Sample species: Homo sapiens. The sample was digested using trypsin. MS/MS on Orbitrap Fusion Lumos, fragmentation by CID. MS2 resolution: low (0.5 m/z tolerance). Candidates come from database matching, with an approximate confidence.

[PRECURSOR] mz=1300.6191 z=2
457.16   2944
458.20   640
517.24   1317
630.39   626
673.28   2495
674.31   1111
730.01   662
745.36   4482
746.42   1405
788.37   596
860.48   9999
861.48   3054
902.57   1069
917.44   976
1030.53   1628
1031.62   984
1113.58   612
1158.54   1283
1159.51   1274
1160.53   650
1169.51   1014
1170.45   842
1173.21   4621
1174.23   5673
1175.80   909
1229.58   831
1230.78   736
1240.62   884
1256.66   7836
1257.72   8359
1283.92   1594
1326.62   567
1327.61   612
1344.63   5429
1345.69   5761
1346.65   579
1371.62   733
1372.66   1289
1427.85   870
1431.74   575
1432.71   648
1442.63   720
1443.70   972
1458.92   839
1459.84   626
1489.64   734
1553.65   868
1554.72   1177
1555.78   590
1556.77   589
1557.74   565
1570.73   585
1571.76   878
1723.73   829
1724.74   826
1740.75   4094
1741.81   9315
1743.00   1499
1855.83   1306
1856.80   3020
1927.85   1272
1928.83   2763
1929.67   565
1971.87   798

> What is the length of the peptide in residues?
A total of 23 residues.

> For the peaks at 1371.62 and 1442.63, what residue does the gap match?
The difference is 71.01, which corresponds to alanine (A), residue mass 71.04.

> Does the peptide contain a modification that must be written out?
Yes, it carries a TMT 6/10/11-plex tag on the N-terminus.

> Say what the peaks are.
y4 at 457.16, y4 M+1 at 458.20, b3 at 517.24, b4 at 630.39, y6 at 673.28, y6 M+1 at 674.31, b5 at 745.36, b5 M+1 at 746.42, y7 at 788.37, b6 at 860.48, b6 M+1 at 861.48, b7 at 917.44, b8 at 1030.53, b8 M+1 at 1031.62, b9 at 1158.54, y11 at 1169.51, y11 M+1 at 1170.45, b10 at 1229.58, b10 M+1 at 1230.78, y12 at 1256.66, b11-18 at 1326.62, b11-17 at 1327.61, b11 at 1344.63, b11 M+1 at 1345.69, y13 at 1371.62, b12 at 1431.74, y14 at 1442.63, y15-17 at 1553.65, y15 at 1570.73, y17-17 at 1723.73, y17-17 M+1 at 1724.74, y17 at 1740.75, y18 at 1855.83, b17 at 1927.85

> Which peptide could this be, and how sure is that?
(+229.16)-GTELDDGIQADSGPINDTDANPR, firm

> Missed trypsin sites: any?
Count: 0.

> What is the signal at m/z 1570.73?
mz=1570.73; ion=y15; description=the last 15 residues (QADSGPINDTDANPR), charge 1+